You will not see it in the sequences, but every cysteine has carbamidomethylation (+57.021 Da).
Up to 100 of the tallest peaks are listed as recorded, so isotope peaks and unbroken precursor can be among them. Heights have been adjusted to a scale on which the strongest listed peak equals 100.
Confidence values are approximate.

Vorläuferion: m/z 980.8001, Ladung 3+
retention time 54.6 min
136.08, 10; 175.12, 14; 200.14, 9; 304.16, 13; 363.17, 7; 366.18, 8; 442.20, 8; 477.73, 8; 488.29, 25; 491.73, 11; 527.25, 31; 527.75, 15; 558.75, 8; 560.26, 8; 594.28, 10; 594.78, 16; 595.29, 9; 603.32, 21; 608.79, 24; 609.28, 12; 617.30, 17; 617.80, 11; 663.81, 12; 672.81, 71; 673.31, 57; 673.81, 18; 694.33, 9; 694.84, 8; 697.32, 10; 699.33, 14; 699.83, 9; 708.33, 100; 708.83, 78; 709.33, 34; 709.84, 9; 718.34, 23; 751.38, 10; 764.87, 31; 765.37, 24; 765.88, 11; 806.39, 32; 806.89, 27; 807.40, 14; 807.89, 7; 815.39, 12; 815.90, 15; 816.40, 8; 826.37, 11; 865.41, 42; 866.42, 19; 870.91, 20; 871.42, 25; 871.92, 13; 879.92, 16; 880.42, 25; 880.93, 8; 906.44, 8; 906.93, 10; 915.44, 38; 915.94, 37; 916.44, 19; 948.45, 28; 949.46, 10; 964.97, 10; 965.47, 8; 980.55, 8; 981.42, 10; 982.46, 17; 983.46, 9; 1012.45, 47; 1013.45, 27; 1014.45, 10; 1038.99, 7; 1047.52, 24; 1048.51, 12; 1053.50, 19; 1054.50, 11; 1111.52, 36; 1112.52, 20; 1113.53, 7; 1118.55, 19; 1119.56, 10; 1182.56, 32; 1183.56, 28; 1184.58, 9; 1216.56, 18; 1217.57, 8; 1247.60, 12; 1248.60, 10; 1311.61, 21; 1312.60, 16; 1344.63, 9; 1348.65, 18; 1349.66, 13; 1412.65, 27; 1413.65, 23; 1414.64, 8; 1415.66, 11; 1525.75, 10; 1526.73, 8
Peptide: IDHGHHEGVAYQALTEAVM[Oxidation]FDDAIER - 0.99
Mass error: +9.4 ppm | Intensity explained: 90% | Bond coverage: 21 of 25 | Observed mass: 2939.378 Da | Order not fixed by the main ion series: I1-H3, G4-H5, A23-I24
Fragment ions: 708.33 -> b13++ | 708.83 -> b13++ 13C | 672.81 -> b12++ | 673.31 -> b12++ 13C | 1012.45 -> y8 | 865.41 -> y7 | 915.44 -> b17++ | 915.94 -> b17++ 13C | 1111.52 -> y9 | 709.33 -> b13++ 13C2 | 806.39 -> b15-H2O++ | 1182.56 -> y10 | 527.25 -> b10++ | 764.87 -> b14++ | 948.45 -> y8-CH4SO | 1183.56 -> y10 13C | 1412.65 -> y12 | 806.89 -> b15-H2O++ 13C | 1013.45 -> y8 13C | 871.42 -> b16-H2O++ 13C | 488.29 -> y4 | 880.42 -> b16++ 13C | 1047.52 -> y9-CH4SO | 608.79 -> b11++ | 765.37 -> b14++ 13C | 718.34 -> y6 | 1413.65 -> y12 13C | 603.32 -> y5 | 1311.61 -> y11 | 870.91 -> b16-H2O++ | 1112.52 -> y9 13C | 916.44 -> b17++ 13C2 | 866.42 -> y7 13C | 1053.50 -> b10 | 673.81 -> b12++ 13C2 | 1216.56 -> b11 | 1348.65 -> y12-CH4SO | 982.46 -> b9 | 879.92 -> b16++ | 1312.60 -> y11 13C | 815.90 -> b15++ 13C | 527.75 -> b10++ 13C | 807.40 -> b15-H2O++ 13C2 | 699.33 -> b13-H2O++ | 175.12 -> y1 | 304.16 -> y2 | 871.92 -> b16-H2O++ 13C2 | 1349.66 -> y12-CH4SO 13C | 1247.60 -> y11-CH4SO | 609.28 -> b11++ 13C | 815.39 -> b15++ | 1048.51 -> y9-CH4SO 13C | 663.81 -> b12-H2O++ | 1054.50 -> b10 13C | 826.37 -> b7 | 491.73 -> b9++ | 765.88 -> b14++ 13C2 | 1415.66 -> b13 | 1014.45 -> y8 13C2 | 136.08 -> imm(Y) | 949.46 -> y8-CH4SO 13C | 697.32 -> b6 | 1248.60 -> y11-CH4SO 13C | 964.97 -> b18++ | 906.93 -> b17-NH3++ | 1525.75 -> y13 | 699.83 -> b13-H2O++ 13C | 709.84 -> b13++ 13C3 | 1344.63 -> b12 | 983.46 -> b9 13C | 906.44 -> b17-H2O++ | 560.26 -> b5 | 816.40 -> b15++ 13C2 | 965.47 -> b18++ 13C | 1414.64 -> y12 13C2 | 880.93 -> b16++ 13C2 | 1217.57 -> b11 13C | 442.20 -> b8++ | 366.18 -> b3 | 1113.53 -> y9 13C2 | 363.17 -> internal-AYQ | 807.89 -> b15-H2O++ 13C3

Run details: The sample comes from Homo sapiens. enzyme=trypsin. Precursor fragmentation: HCD.